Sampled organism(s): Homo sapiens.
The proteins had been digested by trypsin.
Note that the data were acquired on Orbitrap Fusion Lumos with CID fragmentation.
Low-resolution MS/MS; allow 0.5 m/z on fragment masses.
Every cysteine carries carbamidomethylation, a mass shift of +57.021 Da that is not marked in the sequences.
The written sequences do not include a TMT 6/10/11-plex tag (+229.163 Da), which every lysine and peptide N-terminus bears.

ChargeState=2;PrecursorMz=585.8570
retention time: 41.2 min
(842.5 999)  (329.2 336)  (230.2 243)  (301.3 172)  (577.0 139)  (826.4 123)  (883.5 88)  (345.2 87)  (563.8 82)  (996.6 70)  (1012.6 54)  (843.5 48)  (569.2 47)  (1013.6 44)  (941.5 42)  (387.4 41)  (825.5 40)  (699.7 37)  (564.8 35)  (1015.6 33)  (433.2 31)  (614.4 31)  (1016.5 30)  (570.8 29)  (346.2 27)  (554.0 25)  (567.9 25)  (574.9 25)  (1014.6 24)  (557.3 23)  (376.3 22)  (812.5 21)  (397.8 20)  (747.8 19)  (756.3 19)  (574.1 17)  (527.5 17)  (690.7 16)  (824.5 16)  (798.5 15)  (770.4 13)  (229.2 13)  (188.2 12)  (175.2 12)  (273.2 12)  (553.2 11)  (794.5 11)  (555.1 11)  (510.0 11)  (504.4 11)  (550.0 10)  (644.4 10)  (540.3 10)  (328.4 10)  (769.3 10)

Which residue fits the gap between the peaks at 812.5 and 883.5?
Difference 71.0, in line with alanine (A) (residue mass 71.0).

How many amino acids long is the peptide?
9 residues in total.

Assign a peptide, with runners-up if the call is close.
#1 VPTSPTAIR: secure, 99%

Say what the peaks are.
301.3 a1; 329.2 b1; 557.3 y5; 577.0 precursor-H2O 2+; 614.4 b4; 812.5 b6; 825.5 y8-NH3; 842.5 y8; 843.5 y8 iso1; 883.5 b7; 996.6 b8

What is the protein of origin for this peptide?
Cullin-associated NEDD8-dissociated protein 2 (CAND2, O75155), residues 227 to 235.

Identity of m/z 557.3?
The peak at m/z 557.3 comes from y5, that is, the last 5 residues (PTAIR), charge 1+.

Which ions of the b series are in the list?
b1, b4, b6, b7 and b8.

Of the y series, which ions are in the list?
y5 and y8.